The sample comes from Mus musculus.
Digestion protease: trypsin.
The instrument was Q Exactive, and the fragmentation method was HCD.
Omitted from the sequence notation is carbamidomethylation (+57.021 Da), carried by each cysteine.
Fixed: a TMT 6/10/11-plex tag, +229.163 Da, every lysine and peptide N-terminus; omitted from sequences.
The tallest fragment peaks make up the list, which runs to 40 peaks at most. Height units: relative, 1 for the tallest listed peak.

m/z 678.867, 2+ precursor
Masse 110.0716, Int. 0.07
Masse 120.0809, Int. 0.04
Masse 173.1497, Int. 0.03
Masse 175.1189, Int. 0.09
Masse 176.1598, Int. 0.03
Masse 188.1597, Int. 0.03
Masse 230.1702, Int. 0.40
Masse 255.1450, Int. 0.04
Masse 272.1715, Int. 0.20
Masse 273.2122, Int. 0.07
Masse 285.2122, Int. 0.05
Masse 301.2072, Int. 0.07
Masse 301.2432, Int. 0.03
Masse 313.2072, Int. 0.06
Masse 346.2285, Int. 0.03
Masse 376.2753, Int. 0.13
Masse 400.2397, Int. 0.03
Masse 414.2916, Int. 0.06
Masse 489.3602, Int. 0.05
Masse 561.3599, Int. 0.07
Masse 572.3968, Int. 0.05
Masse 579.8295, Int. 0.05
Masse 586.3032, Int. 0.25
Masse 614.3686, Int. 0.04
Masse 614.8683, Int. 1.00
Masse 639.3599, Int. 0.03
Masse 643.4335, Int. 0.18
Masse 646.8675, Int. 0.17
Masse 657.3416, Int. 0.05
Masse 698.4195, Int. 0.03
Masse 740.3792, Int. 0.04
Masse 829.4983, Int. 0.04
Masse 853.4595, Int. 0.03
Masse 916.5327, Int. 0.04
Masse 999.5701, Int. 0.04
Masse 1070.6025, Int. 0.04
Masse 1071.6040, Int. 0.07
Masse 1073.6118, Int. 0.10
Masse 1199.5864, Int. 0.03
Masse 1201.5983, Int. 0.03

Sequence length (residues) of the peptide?
9 residues.

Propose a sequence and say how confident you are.
AIFHEEEPR
Confidence: 90%

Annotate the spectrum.
  110.0716 imm H
  120.0809 imm F
  175.1189 y1
  230.1702 intact tag
  255.1450 y2-17
  272.1715 y2
  273.2122 a1
  301.2072 b1
  414.2916 b2
  561.3599 b3
  698.4195 b4

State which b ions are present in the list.
b1, b2, b3 and b4.

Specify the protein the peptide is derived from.
AP-3 complex subunit delta-1 (Ap3d1, O54774), residues 643 to 651.

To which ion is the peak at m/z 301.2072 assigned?
m/z 301.2072, ion b1, the first residue (A), charge 1+.